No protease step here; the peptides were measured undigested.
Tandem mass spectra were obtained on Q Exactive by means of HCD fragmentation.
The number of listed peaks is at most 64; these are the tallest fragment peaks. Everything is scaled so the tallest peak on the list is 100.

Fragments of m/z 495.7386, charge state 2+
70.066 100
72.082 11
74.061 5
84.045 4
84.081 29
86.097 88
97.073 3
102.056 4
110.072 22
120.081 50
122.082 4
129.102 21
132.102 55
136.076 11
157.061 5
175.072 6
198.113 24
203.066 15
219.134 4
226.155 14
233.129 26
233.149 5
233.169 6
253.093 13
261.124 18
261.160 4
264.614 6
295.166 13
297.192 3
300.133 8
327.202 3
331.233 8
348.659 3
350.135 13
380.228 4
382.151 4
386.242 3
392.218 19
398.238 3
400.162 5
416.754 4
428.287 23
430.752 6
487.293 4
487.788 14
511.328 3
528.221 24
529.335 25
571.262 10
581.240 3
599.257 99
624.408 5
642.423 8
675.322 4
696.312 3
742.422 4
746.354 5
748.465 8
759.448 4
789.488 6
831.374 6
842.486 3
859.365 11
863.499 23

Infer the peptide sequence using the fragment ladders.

Taking the precursor at m/z 495.7386 with its charge of 2+, we get a neutral mass of 989.463 Da.

y ladder from the C-terminus, baseline water + proton = 19.018:
y1 132.102: +113.084 = L/I
y2 295.166: +163.064 = Y
y3 392.218: +97.052 = P
From the end of the y ladder to the whole peptide (MH+): 598.25 = a gap (residues unknown)

Reading from the N-terminal end, the b series starts at a proton (1.007):
b2 253.093: +252.086 = maybe D + H; order not shown
b3 400.162: +147.069 = F
b4 528.221: +128.059 = Q
b5 599.257: +71.036 = A
b6 696.312: +97.055 = P
Subtract the last b ion from the whole peptide (MH+, less water): 276.15 = maybe L/I + Y; order not shown

So far the sequence reads {252.086}FQAPYL, with masses in place of the unread parts. L stands for leucine or isoleucine, which have the same mass.

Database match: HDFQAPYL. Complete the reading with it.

252.086: HD, 252.086 by calculation
Peptide mass: 989.461 Da (calculated).

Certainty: very high
Assigned peaks: 70.066 imm. P | 599.257 b5 | 86.097 imm. L/I | 132.102 y1 | 120.081 imm. F | 233.129 int. PY-CO | 528.221 b4 | 110.072 imm. H | 392.218 y3 | 261.124 int. PY | 253.093 b2 | 295.166 y2 | 136.076 imm. Y | 571.262 a5 | 300.133 b5^2 | 264.614 b4^2 | 400.162 b3 | 84.045 imm. Q-NH3 | 382.151 b3-H2O | 348.659 b6^2 | 696.312 b6